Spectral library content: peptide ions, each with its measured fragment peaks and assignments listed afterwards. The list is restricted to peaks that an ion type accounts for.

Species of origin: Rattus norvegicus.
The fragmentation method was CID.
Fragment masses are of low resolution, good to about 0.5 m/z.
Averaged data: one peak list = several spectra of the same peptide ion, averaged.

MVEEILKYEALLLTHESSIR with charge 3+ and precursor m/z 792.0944
- 415.40 144 <y7^2>
- 462.40 356 <y4>
- 472.10 143 <y8^2>
- 528.50 126 <y9^2>
- 573.40 150 <y5-18>
- 591.40 461 <y5>
- 602.20 167 <b5>
- 660.30 169 <b11^2>
- 715.60 645 <b6 or y18^3>
- 728.50 825 <y6>
- 729.50 259 <y6+i>
- 748.60 201 <y19^3>
- 766.70 533 <y13^2>
- 773.60 163 <b13^2>
- 815.20 895 <b14-18^2>
- 829.50 999 <y7>
- 883.60 127 <b15-18^2>
- 887.30 600 <y15^2>
- 942.50 627 <y8>
- 957.30 311 <b16^2>
- 1008.20 320 <y17^2>
- 1055.60 264 <y9>
- 1056.70 142 <y9+i>
- 1072.90 887 <y18^2>
- 1122.40 152 <y19^2>
Conf.: confident, 99%

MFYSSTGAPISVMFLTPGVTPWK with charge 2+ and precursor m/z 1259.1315
- 430.30 89 <y3>
- 531.40 135 <y4>
- 784.50 725 <y7>
- 785.50 214 <y7+i>
- 827.30 150 <b8-18>
- 845.40 140 <b8>
- 885.50 600 <y8>
- 886.50 232 <y8+i>
- 998.50 126 <y9>
- 1055.30 84 <b10>
- 1145.60 192 <y10>
- 1146.60 123 <y10+i>
- 1241.30 392 <b12>
- 1242.40 223 <b12+i>
- 1276.60 208 <y11>
- 1277.60 130 <y11+i>
- 1375.70 75 <y12>
- 1462.70 217 <y13>
- 1463.60 112 <y13+i>
- 1632.50 196 <b15>
- 1633.50 134 <b15+i>
- 1672.70 999 <y15>
- 1673.70 680 <y15+i>
- 1715.70 185 <b16-18>
- 1716.50 129 <b16-18+i>
- 1733.60 265 <b16>
- 1734.50 197 <b16+i>
- 1801.00 122 <y17>
- 1802.00 92 <y17+i>
- 1986.80 186 <b19>
- 1987.90 130 <b19+i>
Conf.: confident, 99%